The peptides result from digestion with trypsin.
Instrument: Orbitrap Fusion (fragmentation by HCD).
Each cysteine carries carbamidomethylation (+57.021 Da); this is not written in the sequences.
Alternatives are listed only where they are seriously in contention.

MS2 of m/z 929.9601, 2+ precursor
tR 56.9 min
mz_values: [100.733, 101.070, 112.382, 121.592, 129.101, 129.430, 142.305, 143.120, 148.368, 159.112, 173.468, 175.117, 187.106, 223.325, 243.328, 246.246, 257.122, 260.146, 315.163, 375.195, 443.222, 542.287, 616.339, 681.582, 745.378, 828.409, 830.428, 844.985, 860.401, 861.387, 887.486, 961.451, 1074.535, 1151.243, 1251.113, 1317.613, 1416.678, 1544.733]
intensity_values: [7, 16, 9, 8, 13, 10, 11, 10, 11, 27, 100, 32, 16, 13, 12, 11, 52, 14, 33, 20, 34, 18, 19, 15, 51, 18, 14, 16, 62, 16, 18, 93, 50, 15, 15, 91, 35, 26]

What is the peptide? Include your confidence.
SVQQVDQLTN(deam)ELQAER, 0.99

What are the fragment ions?
y1 +R = 175.117, y3 +AE = 375.195, y5 +LQ = 616.339, y6 +E = 745.378, y7 +N(deam) = 860.401, y8 +T = 961.451, y9 +L = 1074.535, y11 +DQ = 1317.613, y12 +V = 1416.678, y13 +Q = 1544.733, b2 +SV = 187.106, b3 +Q = 315.163, b4 +Q = 443.222, b5 +V = 542.287, a2 = 159.112, QQ internal = 257.122, imm(Q) = 101.070

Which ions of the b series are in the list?
b2, b3, b4 and b5.